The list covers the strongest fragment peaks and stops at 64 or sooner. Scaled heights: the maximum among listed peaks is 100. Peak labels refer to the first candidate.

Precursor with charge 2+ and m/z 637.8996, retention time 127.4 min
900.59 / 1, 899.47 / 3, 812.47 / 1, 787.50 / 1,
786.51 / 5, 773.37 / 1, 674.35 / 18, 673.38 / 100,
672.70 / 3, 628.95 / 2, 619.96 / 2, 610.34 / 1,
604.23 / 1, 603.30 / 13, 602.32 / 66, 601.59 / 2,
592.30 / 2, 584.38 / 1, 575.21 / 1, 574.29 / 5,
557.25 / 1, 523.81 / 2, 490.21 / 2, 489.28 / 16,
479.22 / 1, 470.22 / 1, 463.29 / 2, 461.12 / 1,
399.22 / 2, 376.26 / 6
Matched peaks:
| m/z | ion |
|---|---|
| 489.28 | b4 |
| 490.21 | b4 13C |
| 574.29 | a5 |
| 602.32 | b5 |
| 603.30 | b5 13C |
| 628.95 | p-H2O++ |
| 673.38 | y4 |
| 674.35 | y4 13C |
| 786.51 | y5 |
| 787.50 | y5 13C |
| 899.47 | b8 |
| 900.59 | b8 13C |
Call: LDFLIPLSK[+229.1629], confident
Formula: C59[13C]4H104N11[15N]O15 | Error: -0.2 ppm | Bonds covered: 3 of 8 | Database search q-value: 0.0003 | Organism: Homo sapiens | Neutral mass: 1273.785 Da

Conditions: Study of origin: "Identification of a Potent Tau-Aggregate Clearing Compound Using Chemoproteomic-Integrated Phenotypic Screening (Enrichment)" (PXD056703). organism=Homo sapiens. Sample conditions: strain: SH-SY5Y; material: cell lysate; extract: streptavidin enrichment of probe-labelled proteins. Proteins were cut into peptides with trypsin. Which instrument and fragmentation? Orbitrap Fusion Lumos and CID. Expect fragment mass errors of up to 0.5 m/z.